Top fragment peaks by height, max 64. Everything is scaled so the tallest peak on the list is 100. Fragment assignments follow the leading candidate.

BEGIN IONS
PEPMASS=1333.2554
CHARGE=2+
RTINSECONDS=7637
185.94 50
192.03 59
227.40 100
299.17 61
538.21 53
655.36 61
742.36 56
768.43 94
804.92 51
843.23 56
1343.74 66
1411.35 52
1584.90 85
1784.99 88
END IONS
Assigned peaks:
768.43 b7+
1784.99 y16+
1584.90 y14+
1343.74 y12+
299.17 b3+
Top hit: ALNIENIIAEIKEASILELNDLVK [possible]
Measured neutral mass: 2664.496 Da

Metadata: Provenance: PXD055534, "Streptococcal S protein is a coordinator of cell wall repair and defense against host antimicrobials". The sample was obtained from Streptococcus pneumoniae D39. Cells grown in C+Y to OD600 0.2, detergent lysis and sonication, GFP-Trap pull-down; on-bead miST digestion (deoxycholate, chloroacetamide, Trypsin/LysC), SCX desalting; LC-MS/MS on Orbitrap Exploris 480. Conditions of this sample: strain: D39; material: cell lysate; medium: C+Y medium; time: exponential phase (OD600 0.2); extract: GFP-Trap pull-down. Proteins were proteolysed with trypsin. Spectra were acquired on Orbitrap Exploris 480.